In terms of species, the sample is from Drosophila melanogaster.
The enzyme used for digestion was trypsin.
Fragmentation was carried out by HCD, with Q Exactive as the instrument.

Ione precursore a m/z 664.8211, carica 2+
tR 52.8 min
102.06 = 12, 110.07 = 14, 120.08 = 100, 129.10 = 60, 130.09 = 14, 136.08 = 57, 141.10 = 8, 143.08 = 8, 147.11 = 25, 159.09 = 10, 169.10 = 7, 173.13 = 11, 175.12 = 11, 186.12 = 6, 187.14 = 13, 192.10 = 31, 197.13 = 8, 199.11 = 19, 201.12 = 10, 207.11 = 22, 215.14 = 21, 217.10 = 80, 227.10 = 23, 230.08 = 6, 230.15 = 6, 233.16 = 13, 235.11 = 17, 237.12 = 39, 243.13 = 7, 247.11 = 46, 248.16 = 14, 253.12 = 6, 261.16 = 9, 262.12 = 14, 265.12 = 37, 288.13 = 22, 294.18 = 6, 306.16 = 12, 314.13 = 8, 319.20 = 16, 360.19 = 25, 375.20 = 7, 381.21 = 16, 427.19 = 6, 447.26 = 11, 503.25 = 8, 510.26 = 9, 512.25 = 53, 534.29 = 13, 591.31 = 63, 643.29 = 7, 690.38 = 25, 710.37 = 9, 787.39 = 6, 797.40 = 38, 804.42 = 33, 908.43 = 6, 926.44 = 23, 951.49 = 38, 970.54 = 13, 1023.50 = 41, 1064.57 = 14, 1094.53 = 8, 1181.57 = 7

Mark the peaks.
y1 +K at 147.11 | y2 +F at 294.18 | y3 +S at 381.21 | y4 +E at 510.26 | y6 +SL at 710.37 | y7 +S at 797.40 | y8 +E at 926.44 | y9 +P at 1023.50 | y9(2+) at 512.25 | y10 +A at 1094.53 | y11 +S at 1181.57 | b2 +FS at 235.11 | y1-H2O at 129.10 | y1-NH3 at 130.09 | y8-H2O at 908.43 | y9-H2O(2+) at 503.25 | b2-H2O at 217.10 | b3-H2O at 288.13 | a2 at 207.11 | int. PES at 314.13 | int. PESSLE at 643.29 | E immonium at 102.06 | F immonium at 120.08

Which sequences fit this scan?
FSAPESSLESFK
Estimated confidence: 99%